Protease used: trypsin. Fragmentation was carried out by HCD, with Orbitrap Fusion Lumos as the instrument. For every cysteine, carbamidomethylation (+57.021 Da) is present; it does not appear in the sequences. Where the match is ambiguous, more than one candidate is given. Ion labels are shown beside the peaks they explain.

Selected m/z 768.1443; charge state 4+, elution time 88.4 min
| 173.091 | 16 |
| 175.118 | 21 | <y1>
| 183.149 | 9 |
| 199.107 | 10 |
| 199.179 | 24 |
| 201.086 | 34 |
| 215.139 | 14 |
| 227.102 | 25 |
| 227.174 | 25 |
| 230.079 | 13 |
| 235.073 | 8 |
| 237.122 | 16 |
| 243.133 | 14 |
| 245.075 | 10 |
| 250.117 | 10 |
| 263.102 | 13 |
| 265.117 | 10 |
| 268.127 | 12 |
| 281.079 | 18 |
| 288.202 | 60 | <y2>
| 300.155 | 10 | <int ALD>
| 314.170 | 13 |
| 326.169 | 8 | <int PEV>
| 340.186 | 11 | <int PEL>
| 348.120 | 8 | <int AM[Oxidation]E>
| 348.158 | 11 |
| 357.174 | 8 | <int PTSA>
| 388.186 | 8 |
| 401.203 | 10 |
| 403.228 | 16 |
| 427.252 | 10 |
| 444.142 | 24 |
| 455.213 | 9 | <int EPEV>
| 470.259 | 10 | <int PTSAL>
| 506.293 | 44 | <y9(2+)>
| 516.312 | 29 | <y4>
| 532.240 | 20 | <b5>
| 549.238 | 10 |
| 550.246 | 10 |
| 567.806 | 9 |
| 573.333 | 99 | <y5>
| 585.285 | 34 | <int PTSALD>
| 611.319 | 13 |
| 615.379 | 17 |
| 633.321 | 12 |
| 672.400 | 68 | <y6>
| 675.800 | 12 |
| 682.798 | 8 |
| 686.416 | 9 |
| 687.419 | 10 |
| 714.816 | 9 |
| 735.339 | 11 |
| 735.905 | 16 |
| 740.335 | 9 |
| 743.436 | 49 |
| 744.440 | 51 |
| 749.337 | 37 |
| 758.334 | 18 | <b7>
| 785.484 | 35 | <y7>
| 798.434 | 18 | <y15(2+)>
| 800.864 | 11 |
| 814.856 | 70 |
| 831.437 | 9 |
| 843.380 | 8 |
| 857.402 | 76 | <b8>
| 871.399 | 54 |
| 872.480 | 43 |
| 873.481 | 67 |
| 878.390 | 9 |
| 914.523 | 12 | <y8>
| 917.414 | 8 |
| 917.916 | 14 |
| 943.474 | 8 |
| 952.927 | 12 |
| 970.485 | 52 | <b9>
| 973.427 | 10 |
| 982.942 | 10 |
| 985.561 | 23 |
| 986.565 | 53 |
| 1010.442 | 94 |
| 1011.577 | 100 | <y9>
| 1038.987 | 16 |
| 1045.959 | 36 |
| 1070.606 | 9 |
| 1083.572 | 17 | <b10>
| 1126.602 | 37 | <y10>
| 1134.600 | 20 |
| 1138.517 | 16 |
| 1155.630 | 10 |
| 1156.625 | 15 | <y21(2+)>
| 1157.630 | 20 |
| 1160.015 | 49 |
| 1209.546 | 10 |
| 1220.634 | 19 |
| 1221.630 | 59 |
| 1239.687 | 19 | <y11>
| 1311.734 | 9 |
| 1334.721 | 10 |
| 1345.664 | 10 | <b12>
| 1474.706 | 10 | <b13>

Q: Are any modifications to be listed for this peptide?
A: Yes, this peptide has oxidation on M4.

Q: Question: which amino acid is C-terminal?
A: That is arginine (R).

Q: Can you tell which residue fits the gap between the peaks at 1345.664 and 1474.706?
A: The spacing comes out at 129.042. That corresponds to glutamate (E), residue mass 129.043.

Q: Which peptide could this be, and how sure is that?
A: {"ALAM[Oxidation]EPEVLLFDEPTSALDPELVGEVLR": 0.99}

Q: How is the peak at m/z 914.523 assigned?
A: The peak at m/z 914.523 comes from y8, that is, the last 8 residues (ELVGEVLR), charge 1+.

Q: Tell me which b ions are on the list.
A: b5, b7, b8, b9, b10, b12 and b13.

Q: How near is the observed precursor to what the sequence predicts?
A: The mass error is -4.8 ppm, as the calculated m/z is 768.1480.